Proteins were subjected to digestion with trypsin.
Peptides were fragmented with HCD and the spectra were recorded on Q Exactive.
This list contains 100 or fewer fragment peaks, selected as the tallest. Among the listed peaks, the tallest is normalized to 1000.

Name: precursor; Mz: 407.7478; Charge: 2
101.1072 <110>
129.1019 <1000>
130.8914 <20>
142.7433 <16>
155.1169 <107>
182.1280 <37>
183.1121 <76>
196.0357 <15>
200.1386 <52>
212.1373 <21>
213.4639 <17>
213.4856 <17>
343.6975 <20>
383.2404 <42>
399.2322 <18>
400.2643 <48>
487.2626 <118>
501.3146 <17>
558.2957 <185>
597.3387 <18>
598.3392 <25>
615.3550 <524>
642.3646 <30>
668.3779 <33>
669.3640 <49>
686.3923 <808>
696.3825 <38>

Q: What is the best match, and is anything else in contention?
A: KAGGTPRK (firm, 99%)

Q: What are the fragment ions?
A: 101.1072 a1, 129.1019 y1-18, 182.1280 b2-18, 183.1121 b2-17, 200.1386 b2, 343.6975 y7^2, 383.2404 y3-17, 399.2322 parent-17^2, 400.2643 y3, 501.3146 y4, 597.3387 y6-18, 615.3550 y6, 668.3779 b7, 669.3640 y7-17, 686.3923 y7

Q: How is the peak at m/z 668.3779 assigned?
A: Identity of m/z 668.3779: b7 - the first 7 residues (KAGGTPR), charge 1+.